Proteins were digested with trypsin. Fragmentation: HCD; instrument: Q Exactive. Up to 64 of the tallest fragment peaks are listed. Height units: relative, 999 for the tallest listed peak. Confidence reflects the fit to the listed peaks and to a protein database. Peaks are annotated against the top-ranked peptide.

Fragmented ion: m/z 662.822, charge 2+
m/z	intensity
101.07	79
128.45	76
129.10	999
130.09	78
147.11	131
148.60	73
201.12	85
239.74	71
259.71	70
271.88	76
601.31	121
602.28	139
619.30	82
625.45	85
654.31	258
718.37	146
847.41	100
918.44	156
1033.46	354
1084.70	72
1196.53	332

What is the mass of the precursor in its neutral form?
The m/z less the proton mass (1.00728), all multiplied by 2, is 1323.629 Da.

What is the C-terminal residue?
Residue: lysine (K).

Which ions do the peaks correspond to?
ion	m/z
y(1)	147.11
y(5)	619.30
y(6)	718.37
y(7)	847.41
y(8)	918.44
y(9)	1033.46
y(10)	1196.53
y(1)-H2O	129.10
y(1)-NH3	130.09
y(5)-NH3	602.28
prec-NH3^2	654.31
immonium Q	101.07

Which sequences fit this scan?
KYDAEVEQNTK (prob. 0.99)